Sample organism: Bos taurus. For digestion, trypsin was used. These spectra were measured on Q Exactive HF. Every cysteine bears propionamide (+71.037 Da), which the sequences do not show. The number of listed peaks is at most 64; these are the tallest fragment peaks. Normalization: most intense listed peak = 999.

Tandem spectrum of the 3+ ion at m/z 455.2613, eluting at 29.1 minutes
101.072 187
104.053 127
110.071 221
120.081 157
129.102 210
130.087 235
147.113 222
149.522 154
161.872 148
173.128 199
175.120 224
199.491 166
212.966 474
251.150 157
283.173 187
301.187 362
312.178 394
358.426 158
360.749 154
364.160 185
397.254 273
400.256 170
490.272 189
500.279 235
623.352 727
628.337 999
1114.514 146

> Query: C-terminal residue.
K (lysine).

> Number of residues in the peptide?
11 residues long.

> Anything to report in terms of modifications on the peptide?
No.

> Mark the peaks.
147.11 = y1+ | 397.25 = y3+ | 623.35 = y5+ | 312.18 = y5++ | 500.28 = b4+ | 628.34 = b5+ | 129.10 = y1-H2O+ | 130.09 = y1-NH3+ | 251.15 = int(HI) | 364.16 = int(PEH) | 101.07 = Imm-Q | 110.07 = Imm-H

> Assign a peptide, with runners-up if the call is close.
TRLEQLPEHIK, near certain

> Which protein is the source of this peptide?
Small ribosomal subunit protein uS10m (MRPS10, P82670), residues 175 to 185.

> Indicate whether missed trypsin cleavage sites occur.
Yes: after R2 (1 in all).

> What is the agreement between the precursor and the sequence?
The deviation from the calculated m/z of 455.2613 is +0.1 ppm.